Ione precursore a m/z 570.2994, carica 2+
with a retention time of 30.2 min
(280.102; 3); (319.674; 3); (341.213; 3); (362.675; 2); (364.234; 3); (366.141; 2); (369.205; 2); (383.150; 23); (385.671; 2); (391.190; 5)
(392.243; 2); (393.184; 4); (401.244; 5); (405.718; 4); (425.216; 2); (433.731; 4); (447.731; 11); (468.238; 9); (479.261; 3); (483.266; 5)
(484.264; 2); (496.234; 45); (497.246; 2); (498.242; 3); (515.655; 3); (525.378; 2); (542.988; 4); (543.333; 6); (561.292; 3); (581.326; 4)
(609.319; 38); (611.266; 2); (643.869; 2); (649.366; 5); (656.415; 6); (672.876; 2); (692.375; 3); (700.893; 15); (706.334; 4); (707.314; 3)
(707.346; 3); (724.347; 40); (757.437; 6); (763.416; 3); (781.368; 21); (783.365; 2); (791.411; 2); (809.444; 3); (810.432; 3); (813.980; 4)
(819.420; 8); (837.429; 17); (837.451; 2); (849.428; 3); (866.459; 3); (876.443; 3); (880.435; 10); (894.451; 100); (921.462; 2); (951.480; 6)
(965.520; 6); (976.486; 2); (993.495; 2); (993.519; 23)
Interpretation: MNHLIDIGVAG
Posterior probability: 0.99
Runners-up: none
PTMs: none; Molecular formula: C49H82N14O15S; Monoisotopic mass: 1138.5805 Da; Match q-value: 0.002; Observed mass: 1138.584 Da
Annotated peaks:
(280.102; 3) (?); (319.674; 3) (?); (341.213; 3) (?); (362.675; 2) (b6(2+)); (364.234; 3) (internal HLI); (366.141; 2) (?); (369.205; 2) (?); (383.150; 23) (b3); (385.671; 2) (?); (391.190; 5) (?)
(392.243; 2) (?); (393.184; 4) (?); (401.244; 5) (?); (405.718; 4) (?); (425.216; 2) (?); (433.731; 4) (?); (447.731; 11) (b8(2+)); (468.238; 9) (a4); (479.261; 3) (internal HLID); (483.266; 5) (?)
(484.264; 2) (?); (496.234; 45) (b4); (497.246; 2) (?); (498.242; 3) (?); (515.655; 3) (?); (525.378; 2) (?); (542.988; 4) (?); (543.333; 6) (?); (561.292; 3) (precursor-H2O(2+)); (581.326; 4) (a5)
(609.319; 38) (b5); (611.266; 2) (?); (643.869; 2) (?); (649.366; 5) (?); (656.415; 6) (?); (672.876; 2) (?); (692.375; 3) (?); (700.893; 15) (?); (706.334; 4) (b6-H2O); (707.314; 3) (b6-NH3)
(707.346; 3) (?); (724.347; 40) (b6); (757.437; 6) (?); (763.416; 3) (?); (781.368; 21) (?); (783.365; 2) (?); (791.411; 2) (?); (809.444; 3) (?); (810.432; 3) (?); (813.980; 4) (?)
(819.420; 8) (b7-H2O); (837.429; 17) (b7); (837.451; 2) (?); (849.428; 3) (?); (866.459; 3) (a8); (876.443; 3) (b8-H2O); (880.435; 10) (?); (894.451; 100) (b8); (921.462; 2) (?); (951.480; 6) (?)
(965.520; 6) (a9); (976.486; 2) (b9-NH3); (993.495; 2) (?); (993.519; 23) (b9)

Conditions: The sample was prepared from Mus musculus. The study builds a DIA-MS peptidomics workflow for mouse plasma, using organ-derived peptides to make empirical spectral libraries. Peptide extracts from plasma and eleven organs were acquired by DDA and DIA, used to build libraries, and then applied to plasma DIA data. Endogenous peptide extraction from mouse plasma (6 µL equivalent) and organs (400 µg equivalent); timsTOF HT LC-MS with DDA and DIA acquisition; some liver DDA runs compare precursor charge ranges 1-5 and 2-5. Experimental condition: material: pancreas; extract: endogenous peptide extract. No protease was added before measurement. For these measurements the instrument was timsTOF HT.